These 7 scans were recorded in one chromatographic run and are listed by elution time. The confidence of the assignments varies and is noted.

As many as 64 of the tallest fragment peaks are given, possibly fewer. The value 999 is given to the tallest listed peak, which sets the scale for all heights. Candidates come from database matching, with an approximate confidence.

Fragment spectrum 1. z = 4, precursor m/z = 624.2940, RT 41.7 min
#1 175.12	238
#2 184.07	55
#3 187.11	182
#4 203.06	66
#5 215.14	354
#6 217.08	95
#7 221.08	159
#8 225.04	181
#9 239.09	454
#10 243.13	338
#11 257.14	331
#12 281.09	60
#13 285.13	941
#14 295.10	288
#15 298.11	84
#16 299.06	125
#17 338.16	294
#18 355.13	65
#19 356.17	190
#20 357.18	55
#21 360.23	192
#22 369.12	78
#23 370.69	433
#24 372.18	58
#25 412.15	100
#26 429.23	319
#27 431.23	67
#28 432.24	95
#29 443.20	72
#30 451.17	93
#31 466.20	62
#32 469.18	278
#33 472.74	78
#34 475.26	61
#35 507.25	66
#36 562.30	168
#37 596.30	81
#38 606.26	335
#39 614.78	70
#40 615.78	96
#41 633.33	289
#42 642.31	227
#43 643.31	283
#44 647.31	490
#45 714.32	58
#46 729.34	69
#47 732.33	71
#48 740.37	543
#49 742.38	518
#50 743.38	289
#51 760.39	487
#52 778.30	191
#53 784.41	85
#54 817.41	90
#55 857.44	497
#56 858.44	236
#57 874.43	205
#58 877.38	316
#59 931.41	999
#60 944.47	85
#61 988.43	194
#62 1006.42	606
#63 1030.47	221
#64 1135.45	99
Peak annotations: 175.12 = y1+ | 356.17 = b6-H2O++ | 360.23 = y3+ | 372.18 = y7-NH3++ | 429.23 = y8++ | 466.20 = b8++ | 472.74 = y9++ | 475.26 = y4+ | 562.30 = y5+ | 614.78 = b11-H2O++ | 615.78 = y12-NH3++ | 642.31 = b5+ | 643.31 = b5+ M+1 | 729.34 = b6+ | 732.33 = y14++ | 742.38 = y7-H2O+ | 743.38 = y7-NH3+ | 760.39 = y7+ | 857.44 = y8+ | 931.41 = b8+ | 944.47 = y9+ | 1030.47 = b9+
Peptide matches:
- IRQEDSSDVTDSTDSPPTSN[Deamidated]GKR at M+1 (70%)
Measured neutral mass: 2493.147 Da (M+1 peak)

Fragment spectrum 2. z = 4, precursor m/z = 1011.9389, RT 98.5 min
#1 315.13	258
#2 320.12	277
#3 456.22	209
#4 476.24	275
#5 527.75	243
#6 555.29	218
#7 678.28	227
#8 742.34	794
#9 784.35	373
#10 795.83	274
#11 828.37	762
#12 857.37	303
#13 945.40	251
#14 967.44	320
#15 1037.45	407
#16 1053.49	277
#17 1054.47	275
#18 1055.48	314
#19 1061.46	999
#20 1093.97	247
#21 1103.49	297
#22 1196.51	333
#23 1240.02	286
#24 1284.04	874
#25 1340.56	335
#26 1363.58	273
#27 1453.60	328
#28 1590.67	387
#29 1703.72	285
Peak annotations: 315.13 = internal ENA | 320.12 = internal N[Deamidated]GF | 456.22 = b4+ | 476.24 = y4+ | 555.29 = b5+ | 742.34 = y6+ | 784.35 = b7+ | 795.83 = y13++ | 857.37 = y7+ | 945.40 = y16++ | 967.44 = b9-NH3+ | 1053.49 = b10-H2O+ | 1054.47 = b10-NH3+ | 1055.48 = b10-NH3+ M+1 | 1061.46 = y9+ | 1093.97 = y19-NH3++ | 1196.51 = y21++ | 1240.02 = y22++ | 1453.60 = y12+ | 1590.67 = y13+ | 1703.72 = y14+
Peptide matches:
- LNNNVNDVTSYSSASSSTENAADLHNYN[Deamidated]GFDEHTEAR (80%)
- LNNNVNDVTSYSSASSSTENAADLHN[Deamidated]YNGFDEHTEAR (10%)
Same sequence; the site is what is uncertain.
From protein: Pleiotropic ABC efflux transporter of multiple drugs (PDR5, P33302)
Measured neutral mass: 4043.726 Da

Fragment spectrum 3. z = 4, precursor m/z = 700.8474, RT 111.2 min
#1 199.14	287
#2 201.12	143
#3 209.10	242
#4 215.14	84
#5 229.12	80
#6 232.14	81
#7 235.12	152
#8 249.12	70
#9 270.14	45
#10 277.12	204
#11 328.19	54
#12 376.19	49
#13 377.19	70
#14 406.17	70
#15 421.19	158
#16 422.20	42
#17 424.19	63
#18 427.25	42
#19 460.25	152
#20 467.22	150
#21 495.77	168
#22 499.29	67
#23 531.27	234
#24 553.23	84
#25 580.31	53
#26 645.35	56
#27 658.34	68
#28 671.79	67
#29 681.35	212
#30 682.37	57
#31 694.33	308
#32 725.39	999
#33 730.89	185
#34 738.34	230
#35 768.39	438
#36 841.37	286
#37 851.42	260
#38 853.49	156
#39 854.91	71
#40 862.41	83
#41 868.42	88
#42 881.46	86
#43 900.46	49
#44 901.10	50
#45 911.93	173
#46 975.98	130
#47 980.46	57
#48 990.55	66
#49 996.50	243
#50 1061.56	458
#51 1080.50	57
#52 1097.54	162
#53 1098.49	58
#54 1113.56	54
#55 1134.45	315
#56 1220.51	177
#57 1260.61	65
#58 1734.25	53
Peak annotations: 199.14 = b2+ | 328.19 = b3+ | 376.19 = internal VEF | 406.17 = internal EFF-H2O | 424.19 = internal EFF | 427.25 = y7++ | 495.77 = y8++ | 499.29 = y4+ | 645.35 = y11++ | 725.39 = y6+ | 853.49 = y7+ | 901.10 = y23+++ | 911.93 = y16++ | 975.98 = y17++
Peptide matches:
- VVEFFEVKN[Deamidated]DSTDLADHKPENPIR (65%)
Measured neutral mass: 2799.360 Da

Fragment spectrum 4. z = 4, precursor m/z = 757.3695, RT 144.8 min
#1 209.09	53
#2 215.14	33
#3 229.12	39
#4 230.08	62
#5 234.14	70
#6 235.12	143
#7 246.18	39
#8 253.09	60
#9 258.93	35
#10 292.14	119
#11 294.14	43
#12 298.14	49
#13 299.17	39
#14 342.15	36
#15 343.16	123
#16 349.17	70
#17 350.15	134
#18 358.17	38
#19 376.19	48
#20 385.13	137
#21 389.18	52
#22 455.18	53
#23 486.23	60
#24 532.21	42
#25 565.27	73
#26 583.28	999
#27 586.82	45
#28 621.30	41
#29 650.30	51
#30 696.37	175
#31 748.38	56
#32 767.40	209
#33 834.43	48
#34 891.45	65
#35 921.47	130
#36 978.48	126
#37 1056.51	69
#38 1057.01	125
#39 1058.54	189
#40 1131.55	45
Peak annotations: 215.14 = internal TI | 234.14 = y2+ | 235.12 = internal HP | 253.09 = internal HD | 292.14 = y5++ | 349.17 = y3+ | 350.15 = internal PHD | 358.17 = b3+ | 385.13 = internal PN[Deamidated]GD | 486.23 = y4+ | 565.27 = y5-H2O+ | 583.28 = y5+ | 696.37 = y6+ | 767.40 = y7+ | 921.47 = y17-H2O++ | 1056.51 = b19++ | 1057.01 = b19++ M+1
Peptide matches:
- NKDEFGNFTITLHPLPN[Deamidated]GDFAIPHDSK at M+1 (60%)
- NKDEFGN[Deamidated]FTITLHPLPNGDFAIPHDSK at M+1 (20%)
- N[Deamidated]KDEFGNFTITLHPLPNGDFAIPHDSK at M+1 (5%)
From protein: 1,4-alpha-glucan-branching enzyme (GLC3, P32775)
Measured neutral mass: 3025.449 Da (M+1 peak)

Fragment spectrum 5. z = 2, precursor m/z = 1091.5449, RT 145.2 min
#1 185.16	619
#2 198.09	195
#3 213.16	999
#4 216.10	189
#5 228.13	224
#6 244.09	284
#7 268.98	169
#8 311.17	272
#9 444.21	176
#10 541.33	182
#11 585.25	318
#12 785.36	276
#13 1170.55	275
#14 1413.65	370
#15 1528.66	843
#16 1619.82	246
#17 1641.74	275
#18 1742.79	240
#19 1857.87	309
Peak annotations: 185.16 = a2+ | 198.09 = internal NT-H2O | 213.16 = b2+ | 216.10 = internal NT | 228.13 = internal IN | 244.09 = internal NE | 444.21 = internal NTLD | 541.33 = b5+ | 585.25 = y5+ | 785.36 = y7+ | 1170.55 = y11+ | 1413.65 = y13+ | 1528.66 = y14+ | 1641.74 = y15+ | 1742.79 = y16+
Peptide matches:
- VLINTLDNESGLQSINESTL with a sodium ion in place of a proton (+21.982 Da) (unlocalised) (40%)
Measured neutral mass: 2181.075 Da

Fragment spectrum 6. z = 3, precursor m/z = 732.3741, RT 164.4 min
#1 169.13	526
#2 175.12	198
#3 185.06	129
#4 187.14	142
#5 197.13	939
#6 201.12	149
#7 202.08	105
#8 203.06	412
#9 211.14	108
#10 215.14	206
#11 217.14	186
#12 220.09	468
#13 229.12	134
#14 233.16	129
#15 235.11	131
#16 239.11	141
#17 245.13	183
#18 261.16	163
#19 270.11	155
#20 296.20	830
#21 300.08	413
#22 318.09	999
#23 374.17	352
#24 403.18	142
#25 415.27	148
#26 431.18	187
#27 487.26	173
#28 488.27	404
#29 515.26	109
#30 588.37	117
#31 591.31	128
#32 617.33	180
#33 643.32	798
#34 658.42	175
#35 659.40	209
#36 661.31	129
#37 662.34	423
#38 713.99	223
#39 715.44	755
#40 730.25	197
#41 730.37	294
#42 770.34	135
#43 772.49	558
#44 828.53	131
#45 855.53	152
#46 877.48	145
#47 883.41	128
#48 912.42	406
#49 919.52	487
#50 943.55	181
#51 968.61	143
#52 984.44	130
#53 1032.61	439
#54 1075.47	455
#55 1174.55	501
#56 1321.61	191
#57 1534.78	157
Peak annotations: 202.08 = y2-H2O+ | 203.06 = y2-NH3+ | 220.09 = y2+ | 239.11 = b2+ | 270.11 = internal PGD | 296.20 = internal VPV | 515.26 = b4+ | 643.32 = b5+ | 661.31 = b11++ | 662.34 = y6+ | 912.42 = b8+ | 1075.47 = b9+ | 1174.55 = b10+ | 1321.61 = b11+ | 1534.78 = y14-H2O+
Peptide matches:
- THLYQPGDYVFLVPVVFSN (99%)
Backbone bonds with an ion: 9 of 18
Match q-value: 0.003
From protein: Protein ECM21 (ECM21, P38167)
Measured neutral mass: 2194.100 Da

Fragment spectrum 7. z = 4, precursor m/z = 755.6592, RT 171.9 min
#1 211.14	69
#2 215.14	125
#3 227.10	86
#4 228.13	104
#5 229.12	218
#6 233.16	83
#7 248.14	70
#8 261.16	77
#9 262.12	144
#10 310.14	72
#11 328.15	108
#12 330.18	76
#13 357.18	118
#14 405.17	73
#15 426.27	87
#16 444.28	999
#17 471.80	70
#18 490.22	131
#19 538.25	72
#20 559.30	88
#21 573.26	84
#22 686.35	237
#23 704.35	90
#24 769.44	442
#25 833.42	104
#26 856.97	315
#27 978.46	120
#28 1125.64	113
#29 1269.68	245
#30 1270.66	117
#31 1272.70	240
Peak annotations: 211.14 = internal PL | 215.14 = internal TI | 227.10 = internal PE | 228.13 = internal NL | 229.12 = b2+ | 233.16 = internal FL-CO | 261.16 = internal FL | 262.12 = internal FN | 328.15 = internal PET | 357.18 = b3+ | 405.17 = internal EQF | 426.27 = y4-H2O+ | 444.28 = y4+ | 490.22 = internal FNLD | 559.30 = y5+ | 686.35 = b6-H2O+ | 704.35 = b6+ | 769.44 = y7+ | 856.97 = y15++ | 1125.64 = y10+ | 1272.70 = y11+
Peptide matches:
- VEQFLSIFNLDPETIFDLKPLDPTVK at M+1 (90%)
Backbone bonds with an ion: 9 of 25
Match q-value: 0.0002
From protein: NADPH--cytochrome P450 reductase (NCP1, P16603)
Measured neutral mass: 3018.608 Da (M+1 peak)

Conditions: Sample origin: Saccharomyces cerevisiae. Yeast grown in YPD to mid-log phase and lysed by cryogrinding with NEM. Lysate was native or urea-denatured, then pulled down with OtUBD or control resin and eluted with glycine pH 2.5. Proteins were MMTS-alkylated, trypsin-digested and analysed by LC-MS/MS on a Q Exactive. Sample conditions: material: whole cell lysate, affinity pulldown eluate; medium: YPD; time: mid-exponential phase. The digesting enzyme was trypsin. Measurements were performed with Q Exactive as the instrument.